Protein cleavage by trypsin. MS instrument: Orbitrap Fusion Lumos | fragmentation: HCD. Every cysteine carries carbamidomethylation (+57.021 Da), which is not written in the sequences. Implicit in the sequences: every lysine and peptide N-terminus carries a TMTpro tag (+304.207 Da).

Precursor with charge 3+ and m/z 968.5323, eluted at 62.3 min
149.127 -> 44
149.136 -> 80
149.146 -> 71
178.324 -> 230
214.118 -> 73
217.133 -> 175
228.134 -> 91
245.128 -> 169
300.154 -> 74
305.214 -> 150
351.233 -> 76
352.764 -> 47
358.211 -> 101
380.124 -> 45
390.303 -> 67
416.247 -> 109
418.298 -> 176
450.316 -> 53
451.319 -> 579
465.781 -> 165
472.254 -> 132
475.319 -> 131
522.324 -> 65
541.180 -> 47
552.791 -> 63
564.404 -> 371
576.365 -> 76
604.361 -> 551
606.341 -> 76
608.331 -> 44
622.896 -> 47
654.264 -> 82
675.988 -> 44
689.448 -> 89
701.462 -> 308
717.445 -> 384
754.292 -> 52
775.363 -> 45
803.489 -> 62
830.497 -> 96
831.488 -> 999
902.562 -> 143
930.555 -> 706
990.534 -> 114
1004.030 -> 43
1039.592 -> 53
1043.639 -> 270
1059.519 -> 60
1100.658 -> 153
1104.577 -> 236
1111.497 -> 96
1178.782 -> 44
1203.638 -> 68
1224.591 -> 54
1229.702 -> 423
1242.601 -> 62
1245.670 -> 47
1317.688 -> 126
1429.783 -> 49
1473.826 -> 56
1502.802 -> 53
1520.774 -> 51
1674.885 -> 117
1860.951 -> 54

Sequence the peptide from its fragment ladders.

For precursor m/z 968.5323 and charge 3+: neutral mass 2902.575 Da.

y ions in order from the C-terminus, measured from water plus a proton (19.018):
y1 451.319: +432.301 = K(+304.21)
y2 564.404: +113.085 = L/I
y3 701.462: +137.058 = H
y4 830.497: +129.035 = E
y5 990.534: +160.037 = C(+57.02)
y6 1104.577: +114.043 = N
y7 1203.638: +99.061 = V
y8 1317.688: +114.050 = N
y? 1674.885: +357.197 = a gap that this step does not resolve
y? 1860.951: +186.066 = maybe W, or A + D, or E + G; order not shown
From the last y ion to the intact peptide (MH+): 1042.63 = a gap that this step does not resolve

b series read N-terminus first; origin at a proton (1.007):
b1 418.298: +417.291 = L/I with the terminal +304.21
b2 475.319: +57.021 = G
b3 604.361: +129.042 = E
b4 717.445: +113.084 = L/I
b5 831.488: +114.043 = N
b6 930.555: +99.067 = V
b7 1043.639: +113.084 = L/I
b8 1100.658: +57.019 = G
b9 1229.702: +129.044 = E
b11 1473.826: +244.124 = maybe F + P, or L/I + M; order not shown

Given the precursor mass, the b ion at 1473.826 and the y ion at 1317.688 break bonds that are 113.08 apart: L/I

That gives LGELNVLGE[244.124 Da]LNVNCEHLK; these steps do not settle the rest. Mass does not tell L from I, so L stands for either.

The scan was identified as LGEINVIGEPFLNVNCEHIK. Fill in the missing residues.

PF accounts for the 244.124 gap (calc. 244.121).
The peptide's calculated mass is 2902.587 Da.

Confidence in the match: 99%
Ion assignments: 831.488 (b5), 930.555 (b6), 451.319 (y1), 604.361 (b3), 1229.702 (b9), 717.445 (b4), 564.404 (y2), 701.462 (y3), 1043.639 (b7), 1104.577 (y6), 418.298 (b1), 217.133 (int PF-CO), 245.128 (int PF), 1100.658 (b8), 305.214 (tag ion), 902.562 (a6), 472.254 (int PFLN), 475.319 (b2), 1317.688 (y8), 1674.885 (y11), 990.534 (y5), 358.211 (int PFL), 830.497 (y4), 228.134 (int IN), 689.448 (a4), 576.365 (a3), 351.233 (y3++), 300.154 (int GEI), 214.118 (int NV), 1203.638 (y7), 390.303 (a1), 552.791 (y6++), 803.489 (a5), 1473.826 (b11), 1860.951 (y13), 541.180 (int NCEH)